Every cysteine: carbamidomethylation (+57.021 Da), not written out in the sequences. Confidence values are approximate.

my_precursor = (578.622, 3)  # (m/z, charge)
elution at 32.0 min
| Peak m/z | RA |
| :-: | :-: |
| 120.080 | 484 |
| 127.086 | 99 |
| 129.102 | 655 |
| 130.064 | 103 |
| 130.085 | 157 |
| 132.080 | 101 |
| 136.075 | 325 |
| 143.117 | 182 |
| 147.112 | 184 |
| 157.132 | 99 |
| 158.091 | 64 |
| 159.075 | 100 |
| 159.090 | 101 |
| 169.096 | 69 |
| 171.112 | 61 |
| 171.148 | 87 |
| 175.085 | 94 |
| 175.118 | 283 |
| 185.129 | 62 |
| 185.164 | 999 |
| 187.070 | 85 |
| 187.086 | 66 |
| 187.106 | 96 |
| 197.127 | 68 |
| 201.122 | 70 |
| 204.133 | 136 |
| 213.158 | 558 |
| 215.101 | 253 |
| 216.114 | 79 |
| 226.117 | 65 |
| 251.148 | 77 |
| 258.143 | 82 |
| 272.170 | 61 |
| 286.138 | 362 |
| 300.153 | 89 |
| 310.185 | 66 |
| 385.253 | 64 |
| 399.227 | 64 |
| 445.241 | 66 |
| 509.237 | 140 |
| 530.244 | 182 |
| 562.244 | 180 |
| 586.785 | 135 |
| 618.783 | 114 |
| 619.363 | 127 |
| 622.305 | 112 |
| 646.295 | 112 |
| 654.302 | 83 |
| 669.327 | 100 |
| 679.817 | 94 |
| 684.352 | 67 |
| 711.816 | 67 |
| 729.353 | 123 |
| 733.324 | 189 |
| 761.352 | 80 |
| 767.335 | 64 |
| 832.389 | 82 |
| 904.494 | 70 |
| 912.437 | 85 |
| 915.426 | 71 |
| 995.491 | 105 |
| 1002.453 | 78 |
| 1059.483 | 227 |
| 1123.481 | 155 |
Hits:
- IVVDALGSM(+15.99)VSHGTM(+15.99)GK (confidence 99%)
Molecular formula: C72H124N20O25S2 | Monoisotopic mass: 1732.8488 Da | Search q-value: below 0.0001 | Species: Phaeodactylum tricornutum | Neutral mass: 1732.844 Da
Fragment ions: 129.102 (y1-18), 130.085 (y1-17), 147.112 (y1), 185.164 (a2), 187.106 (y2-17), 204.133 (y2), 213.158 (b2), 258.143 (internal LGS), 286.138 (internal VDA), 300.153 (internal DAL), 445.241 (y5-64), 509.237 (y5), 530.244 (y11-64^2), 562.244 (y11^2), 586.785 (y12-64^2), 618.783 (y12^2), 622.305 (y13-64^2), 646.295 (y6), 654.302 (y13^2), 669.327 (y7-64), 679.817 (y14-64^2), 711.816 (y14^2), 729.353 (y15-64^2), 733.324 (y7), 761.352 (y15^2), 832.389 (y8), 915.426 (y9-64), 1059.483 (y11-64), 1123.481 (y11)

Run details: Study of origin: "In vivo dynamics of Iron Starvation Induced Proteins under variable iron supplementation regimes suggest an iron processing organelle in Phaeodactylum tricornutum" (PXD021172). In terms of species, the sample is from Phaeodactylum tricornutum. Sample details: material: cells. The proteins underwent trypsin digestion. Data were collected on Q Exactive Plus.